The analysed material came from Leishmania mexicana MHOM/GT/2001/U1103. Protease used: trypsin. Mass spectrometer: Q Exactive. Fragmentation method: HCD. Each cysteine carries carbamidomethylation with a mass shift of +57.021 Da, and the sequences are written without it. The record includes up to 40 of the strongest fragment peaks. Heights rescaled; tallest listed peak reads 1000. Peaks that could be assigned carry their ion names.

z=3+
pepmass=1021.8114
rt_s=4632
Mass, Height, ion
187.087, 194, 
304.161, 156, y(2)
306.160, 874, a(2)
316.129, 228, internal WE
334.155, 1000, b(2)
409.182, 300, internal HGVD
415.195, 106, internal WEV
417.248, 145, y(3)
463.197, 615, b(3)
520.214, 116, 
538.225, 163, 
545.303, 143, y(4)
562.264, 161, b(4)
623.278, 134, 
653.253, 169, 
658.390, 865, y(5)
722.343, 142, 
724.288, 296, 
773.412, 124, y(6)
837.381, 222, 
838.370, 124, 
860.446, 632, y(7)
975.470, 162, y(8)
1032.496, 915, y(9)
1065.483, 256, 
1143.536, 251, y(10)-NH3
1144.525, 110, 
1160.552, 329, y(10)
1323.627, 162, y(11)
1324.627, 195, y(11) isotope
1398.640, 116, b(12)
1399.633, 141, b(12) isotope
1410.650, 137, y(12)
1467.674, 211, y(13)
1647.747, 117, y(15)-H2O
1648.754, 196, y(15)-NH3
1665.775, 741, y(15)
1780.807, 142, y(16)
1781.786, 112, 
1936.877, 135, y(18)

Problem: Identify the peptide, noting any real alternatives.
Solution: FWEVIADEHGVDPTGSYQGDSDLQLER
P(correct): 90%
Not ruled out: none found